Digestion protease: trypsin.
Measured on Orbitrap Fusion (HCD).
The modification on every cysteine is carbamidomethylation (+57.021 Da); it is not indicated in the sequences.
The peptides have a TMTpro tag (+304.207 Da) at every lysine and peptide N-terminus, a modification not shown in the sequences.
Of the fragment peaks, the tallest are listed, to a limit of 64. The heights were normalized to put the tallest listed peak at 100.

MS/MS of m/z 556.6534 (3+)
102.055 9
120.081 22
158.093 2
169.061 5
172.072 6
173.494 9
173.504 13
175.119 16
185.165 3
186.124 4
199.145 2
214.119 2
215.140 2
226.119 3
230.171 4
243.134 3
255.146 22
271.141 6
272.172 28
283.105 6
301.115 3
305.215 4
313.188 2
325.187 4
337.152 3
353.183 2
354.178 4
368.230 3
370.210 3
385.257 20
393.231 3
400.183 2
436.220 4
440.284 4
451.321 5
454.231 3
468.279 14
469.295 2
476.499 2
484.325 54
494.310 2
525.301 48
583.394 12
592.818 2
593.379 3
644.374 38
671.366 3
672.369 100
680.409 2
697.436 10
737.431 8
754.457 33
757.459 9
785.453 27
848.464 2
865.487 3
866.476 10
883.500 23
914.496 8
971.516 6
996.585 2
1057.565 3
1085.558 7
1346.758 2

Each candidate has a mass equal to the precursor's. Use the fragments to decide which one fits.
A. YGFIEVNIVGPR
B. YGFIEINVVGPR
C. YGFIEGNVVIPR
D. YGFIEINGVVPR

YGFIEGNVVIPR, option C. How many b and y ions does each candidate match? 10 for A, 10 for B, 16 for C and 11 for D.

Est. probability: 99%
Annotated peaks:
- 102.055: imm(E)
- 120.081: imm(F)
- 158.093: y1-NH3
- 172.072: int(GN)
- 175.119: y1
- 186.124: int(NV-CO)
- 199.145: int(VV)
- 214.119: int(NV)
- 215.140: int(IE-CO)
- 243.134: int(IE)
- 255.146: y2-NH3
- 271.141: int(GNV)
- 272.172: y2
- 283.105: int(EGN-H2O)
- 301.115: int(EGN)
- 305.215: intact tag
- 313.188: int(NVV)
- 368.230: y3-NH3
- 370.210: int(GNVV)
- 385.257: y3
- 400.183: int(EGNV)
- 440.284: a1
- 468.279: b1
- 484.325: y4
- 525.301: b2
- 583.394: y5
- 644.374: a3
- 672.369: b3
- 680.409: y6-NH3
- 697.436: y6
- 737.431: y7-NH3
- 754.457: y7
- 757.459: a4
- 785.453: b4
- 865.487: y8-H2O
- 866.476: y8-NH3
- 883.500: y8
- 914.496: b5
- 971.516: b6
- 996.585: y9
- 1057.565: a7
- 1085.558: b7